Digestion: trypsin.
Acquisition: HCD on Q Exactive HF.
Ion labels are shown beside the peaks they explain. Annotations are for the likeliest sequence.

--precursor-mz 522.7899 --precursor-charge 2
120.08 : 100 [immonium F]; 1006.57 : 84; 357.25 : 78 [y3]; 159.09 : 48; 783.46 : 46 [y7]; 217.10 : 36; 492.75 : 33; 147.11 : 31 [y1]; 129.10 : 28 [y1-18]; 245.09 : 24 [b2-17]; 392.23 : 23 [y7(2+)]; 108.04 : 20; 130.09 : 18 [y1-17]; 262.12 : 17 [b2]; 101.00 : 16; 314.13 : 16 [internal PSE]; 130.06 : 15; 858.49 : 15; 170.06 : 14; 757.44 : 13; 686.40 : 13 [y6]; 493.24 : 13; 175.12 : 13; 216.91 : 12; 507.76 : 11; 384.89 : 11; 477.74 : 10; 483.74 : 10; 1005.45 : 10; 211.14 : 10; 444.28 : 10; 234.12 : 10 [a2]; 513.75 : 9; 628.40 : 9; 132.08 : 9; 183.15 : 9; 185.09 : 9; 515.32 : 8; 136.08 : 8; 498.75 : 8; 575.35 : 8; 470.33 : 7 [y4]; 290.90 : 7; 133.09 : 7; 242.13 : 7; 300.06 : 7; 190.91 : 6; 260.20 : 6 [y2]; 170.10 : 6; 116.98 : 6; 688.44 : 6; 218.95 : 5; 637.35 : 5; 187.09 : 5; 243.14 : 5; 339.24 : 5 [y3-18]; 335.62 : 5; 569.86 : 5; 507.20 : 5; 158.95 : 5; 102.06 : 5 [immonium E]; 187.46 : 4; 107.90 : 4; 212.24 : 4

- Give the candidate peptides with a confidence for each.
  1. FNPSELPLK | very strong, 99%